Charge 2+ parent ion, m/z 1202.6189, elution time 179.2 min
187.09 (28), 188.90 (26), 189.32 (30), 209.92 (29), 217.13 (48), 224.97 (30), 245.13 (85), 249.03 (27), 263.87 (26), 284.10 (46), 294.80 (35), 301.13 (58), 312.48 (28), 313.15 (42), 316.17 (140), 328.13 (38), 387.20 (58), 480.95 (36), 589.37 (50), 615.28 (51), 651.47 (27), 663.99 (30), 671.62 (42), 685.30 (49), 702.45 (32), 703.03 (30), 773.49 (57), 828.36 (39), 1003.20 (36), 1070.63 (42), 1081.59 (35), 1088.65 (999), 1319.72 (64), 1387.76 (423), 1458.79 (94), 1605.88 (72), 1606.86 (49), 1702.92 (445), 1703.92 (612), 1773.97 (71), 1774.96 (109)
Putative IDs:
1. WNSGSVAPFAPSDPFAALTITVR (very likely, 90%)
PTMs: none
Elemental formula: C111H166N28O32
Monoisotopic mass: 2403.2223 Da
Matched intensity: 80%
Bonds covered: 9 of 22
Protein's organism: Chlorobaculum tepidum
Observed mass: 2403.223 Da
Matched peaks: [(589.37, "y5"), (702.45, "y6"), (773.49, "y7"), (1088.65, "y10"), (1387.76, "y13"), (1458.79, "y14"), (1702.92, "y16"), (1773.97, "y17"), (301.13, "b2"), (1070.63, "y10-H2O"), (284.10, "b2-NH3"), (217.13, "int. PF-CO"), (245.13, "int. PF"), (316.17, "int. APF"), (387.20, "int. APFA"), (615.28, "int. PFAPSD"), (1703.92, "y16 iso1"), (1774.96, "y17 iso1")]

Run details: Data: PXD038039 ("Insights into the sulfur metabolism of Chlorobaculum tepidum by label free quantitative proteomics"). In terms of species, the sample is from Chlorobaculum tepidum TLS. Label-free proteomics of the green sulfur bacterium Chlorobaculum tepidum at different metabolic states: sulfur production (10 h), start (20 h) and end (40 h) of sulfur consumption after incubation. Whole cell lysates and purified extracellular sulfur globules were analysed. Digestion was done with trypsin. The peptide ions were fragmented by HCD.